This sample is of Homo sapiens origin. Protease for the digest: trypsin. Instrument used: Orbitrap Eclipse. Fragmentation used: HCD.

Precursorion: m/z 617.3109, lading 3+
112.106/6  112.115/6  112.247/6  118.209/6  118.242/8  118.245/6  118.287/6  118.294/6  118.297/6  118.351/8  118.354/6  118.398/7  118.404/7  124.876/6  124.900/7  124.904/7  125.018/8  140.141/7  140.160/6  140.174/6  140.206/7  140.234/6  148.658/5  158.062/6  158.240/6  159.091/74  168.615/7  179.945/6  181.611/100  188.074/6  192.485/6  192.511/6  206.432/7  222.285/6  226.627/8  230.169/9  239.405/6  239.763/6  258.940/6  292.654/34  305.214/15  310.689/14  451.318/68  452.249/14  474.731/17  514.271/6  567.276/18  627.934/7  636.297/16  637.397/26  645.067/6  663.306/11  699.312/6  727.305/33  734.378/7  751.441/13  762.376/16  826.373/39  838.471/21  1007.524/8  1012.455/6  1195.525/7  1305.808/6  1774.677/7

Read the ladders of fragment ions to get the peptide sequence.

With a charge of 3+, the precursor at m/z 617.3109 amounts to 1848.911 Da as a neutral molecule.

y series | from C-terminus | start H2O + H+ (19.018):
y1 451.318: +432.300 = K(+304.21)
y2 637.397: +186.079 = W
y3 751.441: +114.044 = N
y4 838.471: +87.030 = S
The last y ion falls 1011.45 short of MH+, which corresponds to an unresolved gap

The b series goes from the N-terminus, and its starting value is a proton (1.007):
b1 452.249: +451.242 = M(+15.99) with the terminal +304.21
b2 567.276: +115.027 = D
b3 727.305: +160.029 = C(+57.02)
b4 826.373: +99.068 = V
b5 1012.455: +186.082 = W

The match is the peptide [TMTpro]-M[Oxidation]DC[Carbamidomethyl]VWSNWK[TMTpro]. Its calculated mass is 1848.915 Da.

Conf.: very high, 99%
Peak assignments: 451.318 = y1, 637.397 = y2, 751.441 = y3, 838.471 = y4, 452.249 = b1, 567.276 = b2, 727.305 = b3, 826.373 = b4, 1012.455 = b5, 310.689 = y2-NH3++, 1007.524 = y5-NH3, 663.306 = b3-CH4SO, 762.376 = b4-CH4SO, 1195.525 = b7-H2O, 699.312 = a3, 159.091 = immonium W, 305.214 = intact tag